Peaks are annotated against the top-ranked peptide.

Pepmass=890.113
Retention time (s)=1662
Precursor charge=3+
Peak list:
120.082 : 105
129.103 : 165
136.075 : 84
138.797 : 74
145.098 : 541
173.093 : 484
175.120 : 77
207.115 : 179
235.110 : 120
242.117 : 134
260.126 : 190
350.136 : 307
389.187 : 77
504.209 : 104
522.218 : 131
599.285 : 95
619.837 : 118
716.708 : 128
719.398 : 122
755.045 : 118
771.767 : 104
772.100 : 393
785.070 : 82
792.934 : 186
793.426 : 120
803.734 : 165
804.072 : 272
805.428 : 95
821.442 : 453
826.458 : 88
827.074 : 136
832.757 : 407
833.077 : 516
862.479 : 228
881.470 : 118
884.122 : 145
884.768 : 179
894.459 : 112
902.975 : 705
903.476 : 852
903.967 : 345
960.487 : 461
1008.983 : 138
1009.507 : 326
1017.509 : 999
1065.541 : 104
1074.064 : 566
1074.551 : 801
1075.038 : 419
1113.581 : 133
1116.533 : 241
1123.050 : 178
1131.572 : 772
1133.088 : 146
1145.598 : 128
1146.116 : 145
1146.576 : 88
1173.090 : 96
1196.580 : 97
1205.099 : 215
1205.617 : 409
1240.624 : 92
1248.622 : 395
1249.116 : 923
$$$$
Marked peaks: 175.12 y1 +R; 619.84 y11^2; 719.40 y13^2 +AK; 792.93 y14^2 +F; 821.44 y15^2 +G; 902.98 y16^2 +Y; 960.49 y17^2 +D; 1017.51 y18^2 +N; 1074.06 y19^2 +L; 1131.57 y20^2 +D; 1205.10 y21^2 +F; 803.73 y21^3; 1248.62 y22^2 +S; 173.09 b2 +TA; 260.13 b3 +S; 522.22 b5 +FD; 894.46 y16-NH3^2; 1065.54 y19-NH3^2; 1123.05 y20-NH3^2; 1196.58 y21-NH3^2; 242.12 b3-H2O; 389.19 b4-H2O; 504.21 b5-H2O; 145.10 a2; 207.12 internal-SF-CO; 235.11 internal-SF; 350.14 internal-SFD; 120.08 imm(F); 136.08 imm(Y); 804.07 y21^3 13C; 903.48 y16^2 13C; 1249.12 y22^2 13C
Matches: {"TASFDLNDYGFAKTYGSSPIRTTR": "99%"}
Chemical formula: C118H178N32O39
Calculated monoisotopic mass: 2667.2929 Da
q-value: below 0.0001
Order not fixed by the main ion series: T1-A2, A12-K13, T14-T23

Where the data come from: Species: Acididesulfobacillus acetoxydans. Protease for the digest: trypsin. Mass spectrometer: Orbitrap Exploris 480. Fragmentation method: HCD.